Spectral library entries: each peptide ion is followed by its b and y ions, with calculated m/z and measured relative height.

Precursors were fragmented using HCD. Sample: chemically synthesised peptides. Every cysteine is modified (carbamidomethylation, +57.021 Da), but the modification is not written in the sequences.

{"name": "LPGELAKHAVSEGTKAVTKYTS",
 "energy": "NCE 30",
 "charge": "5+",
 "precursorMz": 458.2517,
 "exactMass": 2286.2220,
 "mz_array": [106.050,207.098,211.144,300.155,306.512,370.161,397.208,411.559,423.745,424.554,449.256,459.264,464.249,481.256,498.256,508.798,510.292,526.942,528.290,552.314,569.641,592.812,593.320,597.332,599.304,616.835,631.014,636.328,645.346,674.029,685.862,693.036,698.372,721.380,769.409,789.910,897.504],
 "intensity_array": [296,740,111,185,37,148,518,37,148,37,296,518,74,74,296,74,111,629,629,74,74,148,370,148,814,74,259,999,74,148,222,814,407,333,444,222,74],
 "label": ["y1","y2","b2","y5 2+","b9 3+","y3","b4","b12 3+","b8 2+","y12 3+","y8 2+","b9 2+","b14 3+","y14 3+","y4","b10 2+","b5","y15 3+","y10 2+","b11 2+","y16 3+","y11 2+","y17 3+","b18 3+","y5","b12 2+","y18 3+","y12 2+","b13 2+","y19 3+","y13 2+","y20 3+","y6","y14 2+","y7","y15 2+","y8"]}

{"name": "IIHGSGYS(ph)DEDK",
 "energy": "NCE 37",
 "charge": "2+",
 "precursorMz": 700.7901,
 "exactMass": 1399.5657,
 "mz_array": [147.113,227.175,262.140,364.234,391.182,421.256,506.209,508.288,587.706],
 "intensity_array": [649,120,999,959,380,150,220,80,110],
 "label": ["y1","b2","y2","b3","y3","b4","y4","b5","y10 2+"]}

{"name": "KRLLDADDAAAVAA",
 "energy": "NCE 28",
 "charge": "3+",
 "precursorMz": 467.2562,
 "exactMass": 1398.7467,
 "mz_array": [161.092,260.160,464.248,499.767,511.371,535.285,570.804,620.338,626.398,655.857,697.436,812.462,927.489,998.527,1069.564,1140.601],
 "intensity_array": [320,10,30,200,20,609,999,290,20,30,20,10,20,30,30,90],
 "label": ["y2","y3","b8 2+","b9 2+","b4","b10 2+","b11 2+","b12 2+","b5","b13 2+","b6","b7","b8","b9","b10","b11"]}

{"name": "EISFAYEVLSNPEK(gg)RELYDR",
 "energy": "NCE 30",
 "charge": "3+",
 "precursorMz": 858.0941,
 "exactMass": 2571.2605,
 "mz_array": [175.119,243.134,290.146,330.166,453.209,477.234,547.291,548.271,566.293,660.339,695.336,711.335,717.360,760.876,817.418,866.952,931.474,1003.995,1013.005,1048.524,1093.575,1122.058,1165.574],
 "intensity_array": [180,130,10,60,10,20,50,30,30,130,20,10,80,320,430,460,629,20,999,689,10,240,699],
 "label": ["y1","b2","y2","b3","y3","b4","y7 2+","b5","y4","y9 2+","y5","b6","y10 2+","y11 2+","y12 2+","y13 2+","y14 2+","b16 2+","y15 2+","y16 2+","y7","y17 2+","y18 2+"]}

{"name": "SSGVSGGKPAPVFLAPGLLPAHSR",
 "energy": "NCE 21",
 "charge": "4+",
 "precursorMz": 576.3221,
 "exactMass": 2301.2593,
 "mz_array": [175.071,232.093,284.154,316.519,331.161,340.696,418.193,425.748,426.915,463.241,474.275,492.289,509.793,512.775,566.335,567.300,586.309,610.025,629.032,639.870,642.851,658.042,660.331,678.370,680.384,689.404,691.065,710.072,737.930,755.407,811.949,821.975,828.421,850.489,947.542,1018.579,1024.542,1171.611,1355.732],
 "intensity_array": [100,100,140,100,260,20,120,20,80,80,999,160,280,80,120,400,120,40,320,260,140,839,40,140,60,40,60,220,80,40,60,40,80,40,240,20,60,20,20],
 "label": ["b2","b3","y5 2+","y9 3+","b4","y6 2+","b5","y8 2+","y12 3+","b11 2+","y9 2+","y14 3+","y10 2+","b12 2+","y11 2+","y5","b13 2+","y18 3+","y19 3+","y12 2+","b14 2+","y20 3+","b8","b15 2+","y6","y13 2+","y21 3+","y22 3+","y14 2+","b17 2+","b18 2+","y16 2+","b10","y8","y9","y10","b12","b13","b15"]}

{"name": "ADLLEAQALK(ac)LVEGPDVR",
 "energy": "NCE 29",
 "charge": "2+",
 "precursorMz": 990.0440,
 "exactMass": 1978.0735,
 "mz_array": [175.119,187.071,274.187,300.155,389.214,413.239,486.267,542.282,543.289,613.319,672.331,741.378,771.400,812.415,884.484,925.499,1054.589,1095.604,1167.673,1208.688,1238.710,1366.769,1437.806,1566.849],
 "intensity_array": [140,10,759,450,10,130,150,190,999,170,589,160,490,230,480,120,490,150,390,40,380,240,270,120],
 "label": ["y1","b2","y2","b3","y3","b4","y4","b5","y5","b6","y6","b7","y7","b8","y8","b9","y9","b10","y10","b11","y11","y12","y13","y14"]}

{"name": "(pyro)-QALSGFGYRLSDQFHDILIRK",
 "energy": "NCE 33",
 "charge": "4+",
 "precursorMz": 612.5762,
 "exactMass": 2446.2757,
 "mz_array": [183.076,296.160,303.214,383.193,416.298,440.214,447.780,521.314,529.382,547.646,585.343,602.000,621.008,642.466,642.857,670.030,686.373,689.037,718.048,742.915,755.743,757.493,894.552,931.008,1041.620],
 "intensity_array": [40,110,20,90,20,20,110,30,50,20,70,20,240,70,20,180,20,739,999,20,40,160,50,20,10],
 "label": ["b2","b3","y2","b4","y3","b5","y7 2+","y8 2+","y4","y13 3+","y9 2+","y14 3+","y15 3+","y5","y10 2+","y16 3+","y11 2+","y17 3+","y18 3+","y12 2+","y19 3+","y6","y7","y15 2+","y8"]}

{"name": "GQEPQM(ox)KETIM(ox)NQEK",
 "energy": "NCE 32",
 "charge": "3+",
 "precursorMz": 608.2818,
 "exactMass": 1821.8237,
 "mz_array": [147.113,186.087,276.155,315.130,389.692,404.214,518.257,523.235,568.784,642.302,665.292,706.331,754.858,778.376,819.379,879.424,1008.467,1045.462,1136.562,1283.597],
 "intensity_array": [60,679,30,180,20,20,120,10,50,80,290,40,999,480,120,180,120,10,60,40],
 "label": ["y1","b2","y2","b3","y6 2+","y3","y4","b9 2+","y9 2+","y10 2+","y5","y11 2+","y12 2+","y6","y13 2+","y7","y8","b9","y9","y10"]}

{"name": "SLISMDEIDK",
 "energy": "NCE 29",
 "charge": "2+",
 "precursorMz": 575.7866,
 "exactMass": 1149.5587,
 "mz_array": [147.113,201.123,262.140,314.207,375.224,401.239,475.729,504.266,619.293,750.334,837.366,950.450],
 "intensity_array": [20,579,50,80,50,20,90,60,90,180,999,799],
 "label": ["y1","b2","y2","b3","y3","b4","y8 2+","y4","y5","y6","y7","y8"]}

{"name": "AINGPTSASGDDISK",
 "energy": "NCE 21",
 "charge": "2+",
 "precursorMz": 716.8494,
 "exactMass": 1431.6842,
 "mz_array": [147.113,185.128,234.145,299.171,347.229,356.193,462.256,539.257,554.293,567.767,577.283,624.789,634.304,641.325,681.331,712.362,721.336,792.373,799.394,879.405,971.443,980.453,1077.506,1086.470,1134.527,1199.554,1248.570,1286.586],
 "intensity_array": [43,204,161,172,54,183,54,258,43,129,21,999,129,43,54,43,311,226,32,161,11,43,365,21,301,43,140,21],
 "label": ["y1","b2","y2","b3","y3","b4","y4","y11 2+","b6","y12 2+","y5","y13 2+","y6","b7","y14 2+","b8","y7","y8","b9","y9","b11","y10","y11","b12","y12","b13","y13","b14"]}